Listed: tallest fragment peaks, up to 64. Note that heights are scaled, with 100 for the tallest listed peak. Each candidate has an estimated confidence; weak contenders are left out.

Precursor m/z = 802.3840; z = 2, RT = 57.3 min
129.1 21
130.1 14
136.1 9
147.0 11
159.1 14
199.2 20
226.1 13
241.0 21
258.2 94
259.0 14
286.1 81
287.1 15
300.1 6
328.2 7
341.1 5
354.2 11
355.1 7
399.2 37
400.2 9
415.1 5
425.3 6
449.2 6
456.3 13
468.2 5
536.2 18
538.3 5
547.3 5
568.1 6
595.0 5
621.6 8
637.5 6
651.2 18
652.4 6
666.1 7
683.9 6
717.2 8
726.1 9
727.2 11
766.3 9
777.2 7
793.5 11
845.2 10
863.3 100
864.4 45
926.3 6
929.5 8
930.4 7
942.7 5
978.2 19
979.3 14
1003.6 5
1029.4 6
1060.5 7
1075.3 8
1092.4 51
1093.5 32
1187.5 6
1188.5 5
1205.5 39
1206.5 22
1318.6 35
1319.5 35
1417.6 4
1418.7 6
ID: WVLLNDPDDSSSGAK
Reliability: 0.99
Chemical formula: C69H106N18O26
Monoisotopic mass: 1602.7526 Da
Matched intensity: 69%
Cleavages seen: 11 of 14
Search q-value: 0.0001
Precursor neutral mass: 1602.753 Da
Residues whose order the peaks leave open: S11-A14
Explained peaks: {"y1-H2O": 129.1, "y1": 147.0, "a2": 258.2, "b2": 286.1, "b3": 399.2, "b3 iso1": 400.2, "y5": 449.2, "y6": 536.2, "y7": 651.2, "y7 iso1": 652.4, "y8": 766.3, "p-H2O^2": 793.5, "y9": 863.3, "y9 iso1": 864.4, "y10": 978.2, "y10 iso1": 979.3, "y11-NH3": 1075.3, "y11": 1092.4, "y11 iso1": 1093.5, "y12-H2O": 1187.5, "y12": 1205.5, "y12 iso1": 1206.5, "y13": 1318.6, "y13 iso1": 1319.5, "y14": 1417.6}

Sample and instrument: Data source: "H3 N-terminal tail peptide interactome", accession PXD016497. The sample was sourced from Xenopus laevis. Sample conditions: material: egg extract; extract: biotinylated H3.3 N-terminal tail peptide pull-down, streptavidin beads. Peptides were generated by digestion with trypsin. Spectra from Orbitrap Fusion, fragmentation method HCD. Fragment tolerance: 0.5 m/z.